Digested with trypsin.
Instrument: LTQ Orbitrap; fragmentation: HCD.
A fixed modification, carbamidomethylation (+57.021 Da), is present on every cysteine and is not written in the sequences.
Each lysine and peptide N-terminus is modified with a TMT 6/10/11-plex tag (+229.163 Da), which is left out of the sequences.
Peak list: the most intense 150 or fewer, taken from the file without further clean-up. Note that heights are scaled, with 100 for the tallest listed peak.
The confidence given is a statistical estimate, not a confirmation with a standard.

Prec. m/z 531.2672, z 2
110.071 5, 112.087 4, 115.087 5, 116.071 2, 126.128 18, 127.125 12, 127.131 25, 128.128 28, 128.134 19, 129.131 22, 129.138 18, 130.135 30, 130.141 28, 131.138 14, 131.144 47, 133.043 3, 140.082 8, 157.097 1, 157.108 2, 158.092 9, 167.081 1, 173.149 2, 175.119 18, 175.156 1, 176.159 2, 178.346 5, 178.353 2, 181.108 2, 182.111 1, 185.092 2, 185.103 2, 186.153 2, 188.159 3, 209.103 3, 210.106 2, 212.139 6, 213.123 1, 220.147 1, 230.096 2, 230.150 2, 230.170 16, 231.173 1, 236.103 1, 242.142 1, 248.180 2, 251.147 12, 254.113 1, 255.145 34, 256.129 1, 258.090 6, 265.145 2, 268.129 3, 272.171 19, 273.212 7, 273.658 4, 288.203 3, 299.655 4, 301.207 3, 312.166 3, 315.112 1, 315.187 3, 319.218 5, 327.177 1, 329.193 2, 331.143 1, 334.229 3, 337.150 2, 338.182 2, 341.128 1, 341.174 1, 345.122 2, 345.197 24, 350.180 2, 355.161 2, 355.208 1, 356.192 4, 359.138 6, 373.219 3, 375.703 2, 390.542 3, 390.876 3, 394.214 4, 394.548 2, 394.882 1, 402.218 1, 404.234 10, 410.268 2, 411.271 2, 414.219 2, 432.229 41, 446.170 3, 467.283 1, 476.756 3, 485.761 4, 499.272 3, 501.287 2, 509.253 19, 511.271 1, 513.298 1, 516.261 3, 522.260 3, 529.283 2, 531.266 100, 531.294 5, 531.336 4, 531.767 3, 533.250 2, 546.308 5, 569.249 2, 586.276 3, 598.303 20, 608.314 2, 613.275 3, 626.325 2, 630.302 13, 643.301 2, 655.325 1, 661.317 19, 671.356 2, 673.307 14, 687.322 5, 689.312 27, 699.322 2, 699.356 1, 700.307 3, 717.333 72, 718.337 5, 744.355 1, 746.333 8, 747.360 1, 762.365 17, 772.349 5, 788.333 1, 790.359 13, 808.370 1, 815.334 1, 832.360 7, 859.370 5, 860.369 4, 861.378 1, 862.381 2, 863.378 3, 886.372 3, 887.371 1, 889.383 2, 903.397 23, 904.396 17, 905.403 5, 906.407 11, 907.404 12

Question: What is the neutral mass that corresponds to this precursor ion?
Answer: Subtract 1.00728 from the m/z and multiply the result by 2: 1060.520 Da.

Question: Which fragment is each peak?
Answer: y1 +R = 175.119, y2 +P = 272.171, y3 +T = 373.219, y4 +C = 533.250, y5 +P = 630.302, y6 +S = 717.333, b1 +D = 345.197, b2 +S = 432.229, b3 +P = 529.283, b4 +C = 689.312, b5 +T = 790.359, y1-H2O = 157.108, y1-NH3 = 158.092, y2-NH3 = 255.145, y3-H2O = 355.208, y3-NH3 = 356.192, y5-NH3 = 613.275, y6-H2O = 699.322, y6-NH3 = 700.307, b2-H2O = 414.219, b3-H2O = 511.271, b5-H2O = 772.349, a2 = 404.234, a3 = 501.287, a4 = 661.317, a5 = 762.365, precursor-H2O++ = 522.260, precursor++ = 531.266, internal-SP-CO = 157.097, internal-SP-H2O = 167.081, internal-SP = 185.092, internal-PC-CO = 230.096, internal-PC = 258.090, internal-PCT-H2O = 341.128, internal-SPC = 345.122, internal-PCT = 359.138, internal-SPCT = 446.170, imm R-NH3 = 112.087, imm C(cam) = 133.043, intact tag = 230.170, tag reporter = 126.128, tag reporter = 127.125, tag reporter = 127.131, tag reporter = 128.128, tag reporter = 128.134, tag reporter = 129.131, tag reporter = 129.138, tag reporter = 130.135, tag reporter = 130.141, tag reporter = 131.138, tag reporter = 131.144, intact tag 13C = 231.173, precursor++ 13C = 531.767, y6 13C = 718.337

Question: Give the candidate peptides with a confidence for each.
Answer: DSPCTPR
Confidence in the match: 99%